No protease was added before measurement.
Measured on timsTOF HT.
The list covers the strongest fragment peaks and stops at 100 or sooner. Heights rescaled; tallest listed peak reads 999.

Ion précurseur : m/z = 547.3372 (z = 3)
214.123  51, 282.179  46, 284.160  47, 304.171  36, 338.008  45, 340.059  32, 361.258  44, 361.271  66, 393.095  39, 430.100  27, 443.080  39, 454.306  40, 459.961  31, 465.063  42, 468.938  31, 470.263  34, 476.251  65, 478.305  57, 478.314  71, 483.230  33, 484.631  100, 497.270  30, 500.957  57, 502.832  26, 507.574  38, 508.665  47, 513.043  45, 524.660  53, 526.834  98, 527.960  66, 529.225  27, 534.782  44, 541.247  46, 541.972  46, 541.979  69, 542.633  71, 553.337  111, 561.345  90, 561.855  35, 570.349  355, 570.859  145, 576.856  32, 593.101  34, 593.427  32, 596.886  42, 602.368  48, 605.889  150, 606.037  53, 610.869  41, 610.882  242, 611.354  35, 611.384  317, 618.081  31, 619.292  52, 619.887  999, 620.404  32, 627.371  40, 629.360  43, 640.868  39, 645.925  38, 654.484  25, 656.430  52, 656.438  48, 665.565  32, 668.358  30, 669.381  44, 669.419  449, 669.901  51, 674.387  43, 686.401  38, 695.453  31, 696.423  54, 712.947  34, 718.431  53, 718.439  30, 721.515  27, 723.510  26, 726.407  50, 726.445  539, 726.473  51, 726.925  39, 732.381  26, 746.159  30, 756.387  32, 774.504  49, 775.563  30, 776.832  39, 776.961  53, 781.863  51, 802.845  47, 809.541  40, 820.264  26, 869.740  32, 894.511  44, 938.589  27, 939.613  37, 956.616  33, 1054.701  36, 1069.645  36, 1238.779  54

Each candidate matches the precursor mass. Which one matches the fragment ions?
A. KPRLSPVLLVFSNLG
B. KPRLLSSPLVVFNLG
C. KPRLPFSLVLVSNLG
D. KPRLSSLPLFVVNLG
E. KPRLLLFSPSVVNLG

Select E (KPRLLLFSPSVVNLG). Tally of matched b and y ions: 3 for A, 3 for B, 2 for C, 5 for D and 9 for E.

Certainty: 0.99
Identified fragments: 619.89 -> b11++; 726.45 -> b13++; 669.42 -> b12++; 570.35 -> b10++; 611.38 -> b11-H2O++ iso1; 610.88 -> b11-H2O++; 526.83 -> b9++; 561.35 -> b10-H2O++; 478.31 -> b4-NH3+; 478.31 -> b8++; 1238.78 -> b11+; 284.16 -> int PSV; 361.26 -> b6++; 497.27 -> int PSVVN; 668.36 -> y7-NH3+; 938.59 -> b8-NH3+; 721.52 -> b6+